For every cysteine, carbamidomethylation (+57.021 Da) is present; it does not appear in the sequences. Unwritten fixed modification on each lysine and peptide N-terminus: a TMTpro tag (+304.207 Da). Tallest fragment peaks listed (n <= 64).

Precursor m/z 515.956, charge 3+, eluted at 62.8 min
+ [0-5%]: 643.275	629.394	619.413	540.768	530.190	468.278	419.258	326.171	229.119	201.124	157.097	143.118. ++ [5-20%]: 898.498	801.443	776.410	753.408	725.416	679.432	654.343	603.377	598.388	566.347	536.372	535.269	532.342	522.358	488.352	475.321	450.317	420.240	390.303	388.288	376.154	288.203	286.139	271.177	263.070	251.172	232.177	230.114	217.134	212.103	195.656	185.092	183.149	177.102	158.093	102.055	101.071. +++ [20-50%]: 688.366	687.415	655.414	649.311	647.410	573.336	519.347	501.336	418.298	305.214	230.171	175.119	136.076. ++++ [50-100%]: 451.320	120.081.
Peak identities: 175.119 -> y1 | 687.415 -> y7 | 420.240 -> b1 | 535.269 -> b2 | 649.311 -> b3 | 158.093 -> y1-NH3 | 271.177 -> y5-H2O++ | 305.214 -> intact tag
Likeliest peptide: DDNPIGATLIGR
Certainty: good
Elemental formula: C60[13C]7H113N17[15N]2O22 | Explained intensity: 18% | Bonds covered: 5 of 11 | Stretches of unproven order: P4-I5, G6-G11

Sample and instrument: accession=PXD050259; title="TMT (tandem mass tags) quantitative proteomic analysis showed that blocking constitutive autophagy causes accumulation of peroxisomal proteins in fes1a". Biological source: Arabidopsis thaliana. Recorded for this sample: material: seedlings; medium: MS solid medium. Digested with trypsin. Peptides were fragmented with HCD and the spectra were recorded on Q Exactive HF.